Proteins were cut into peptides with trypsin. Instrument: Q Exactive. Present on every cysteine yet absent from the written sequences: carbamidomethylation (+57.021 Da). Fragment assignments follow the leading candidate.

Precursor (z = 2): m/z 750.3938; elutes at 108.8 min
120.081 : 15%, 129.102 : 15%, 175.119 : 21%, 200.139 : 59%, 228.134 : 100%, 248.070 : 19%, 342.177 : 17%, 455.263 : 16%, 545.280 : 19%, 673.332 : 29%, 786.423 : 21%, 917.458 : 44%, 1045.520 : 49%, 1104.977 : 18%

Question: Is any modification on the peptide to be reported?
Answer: Modifications to report: none.

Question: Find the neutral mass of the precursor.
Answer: Neutral mass: 1498.773 Da; formula: (m/z − 1.00728) × 2.

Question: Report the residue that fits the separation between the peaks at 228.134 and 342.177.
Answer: Measured gap 114.043 versus residue mass 114.043: a match to asparagine (N).

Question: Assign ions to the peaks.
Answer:
mz,ion
175.119,y1+
545.280,y5+
673.332,y6+
786.423,y7+
917.458,y8+
1045.520,y9+
228.134,b2+
342.177,b3+
455.263,b4+
200.139,a2+

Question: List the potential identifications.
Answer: NLNLQMIQGQNAR (confidence 99%)

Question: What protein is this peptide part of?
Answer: Uncharacterized protein (THAPSDRAFT_3883, B8BW83, Thalassiosira pseudonana), residues 85 to 97.